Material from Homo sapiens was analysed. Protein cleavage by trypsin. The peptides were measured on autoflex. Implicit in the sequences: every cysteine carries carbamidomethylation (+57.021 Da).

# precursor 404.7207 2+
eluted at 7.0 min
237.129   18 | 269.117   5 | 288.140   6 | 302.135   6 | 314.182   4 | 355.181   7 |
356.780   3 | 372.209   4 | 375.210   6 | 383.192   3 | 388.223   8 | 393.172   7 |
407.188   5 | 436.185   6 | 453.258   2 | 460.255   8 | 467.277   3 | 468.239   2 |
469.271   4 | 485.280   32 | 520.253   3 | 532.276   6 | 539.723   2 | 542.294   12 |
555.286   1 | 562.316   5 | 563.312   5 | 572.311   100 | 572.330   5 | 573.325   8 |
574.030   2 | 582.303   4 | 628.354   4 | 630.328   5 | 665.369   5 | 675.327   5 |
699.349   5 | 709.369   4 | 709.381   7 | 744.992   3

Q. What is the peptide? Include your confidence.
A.
#1 VHSPNVR: 0.99

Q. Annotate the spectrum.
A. 388.223 is y3, 485.280 is y4, 572.311 is y5, 709.369 is y6, 555.286 is y5-NH3

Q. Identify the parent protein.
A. AMP deaminase 2 (AMPD2, Q01433), residues 509 to 515.

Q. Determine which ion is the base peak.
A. m/z: 572.311 | Ion: y5 | Description: the last 5 residues (SPNVR), charge 1+

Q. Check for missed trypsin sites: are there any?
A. No missed sites.

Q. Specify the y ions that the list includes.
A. y3, y4, y5 and y6.